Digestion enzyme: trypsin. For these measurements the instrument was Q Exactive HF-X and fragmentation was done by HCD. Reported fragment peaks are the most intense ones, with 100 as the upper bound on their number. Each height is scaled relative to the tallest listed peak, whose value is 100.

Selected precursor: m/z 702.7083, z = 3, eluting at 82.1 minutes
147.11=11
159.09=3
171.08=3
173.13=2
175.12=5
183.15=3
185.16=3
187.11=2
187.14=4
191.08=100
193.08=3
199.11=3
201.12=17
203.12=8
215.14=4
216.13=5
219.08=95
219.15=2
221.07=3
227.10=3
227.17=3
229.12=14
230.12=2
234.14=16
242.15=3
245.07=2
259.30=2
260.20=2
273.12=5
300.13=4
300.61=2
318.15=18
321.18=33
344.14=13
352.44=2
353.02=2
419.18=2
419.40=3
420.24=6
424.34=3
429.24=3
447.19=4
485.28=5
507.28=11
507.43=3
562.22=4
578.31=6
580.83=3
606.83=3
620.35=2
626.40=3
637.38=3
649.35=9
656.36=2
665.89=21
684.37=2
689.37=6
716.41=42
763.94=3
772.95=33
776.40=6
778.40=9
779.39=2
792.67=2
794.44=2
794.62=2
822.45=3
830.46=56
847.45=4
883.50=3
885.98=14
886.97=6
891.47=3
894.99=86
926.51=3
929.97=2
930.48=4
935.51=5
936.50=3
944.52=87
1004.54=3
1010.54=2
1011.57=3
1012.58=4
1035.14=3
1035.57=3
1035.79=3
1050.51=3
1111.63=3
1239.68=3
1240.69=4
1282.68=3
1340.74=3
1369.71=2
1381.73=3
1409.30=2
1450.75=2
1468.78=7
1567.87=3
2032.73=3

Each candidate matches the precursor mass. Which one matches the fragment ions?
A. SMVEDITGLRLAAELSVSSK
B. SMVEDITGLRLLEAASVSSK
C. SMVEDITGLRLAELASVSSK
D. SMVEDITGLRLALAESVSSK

Which one? B, SMVEDITGLRLLEAASVSSK.

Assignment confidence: 99%
Peak identities:
| m/z | ion |
|---|---|
| 191.08 | a2 |
| 219.08 | b2 |
| 944.52 | y18++ |
| 894.99 | y17++ |
| 830.46 | y16++ |
| 716.41 | y14++ |
| 772.95 | y15++ |
| 321.18 | y3 |
| 665.89 | y13++ |
| 318.15 | b3 |
| 201.12 | internal-VE-CO |
| 234.14 | y2 |
| 229.12 | internal-VE |
| 885.98 | y17-H2O++ |
| 344.14 | internal-VED |
| 147.11 | y1 |
| 507.28 | y5 |
| 649.35 | y7 |
| 778.40 | y8 |
| 420.24 | y4 |
| 578.31 | y6 |
| 935.51 | y18-H2O++ |
| 216.13 | y2-H2O |
| 562.22 | b5 |
| 447.19 | b4 |
| 187.14 | internal-IT-CO |
| 215.14 | internal-IT |
| 300.13 | b3-H2O |
| 637.38 | y12++ |
| 891.47 | y9 |
| 227.17 | internal-LL |
| 763.94 | y15-H2O++ |
| 580.83 | y11++ |
| 187.11 | internal-SV |
| 245.07 | internal-ED |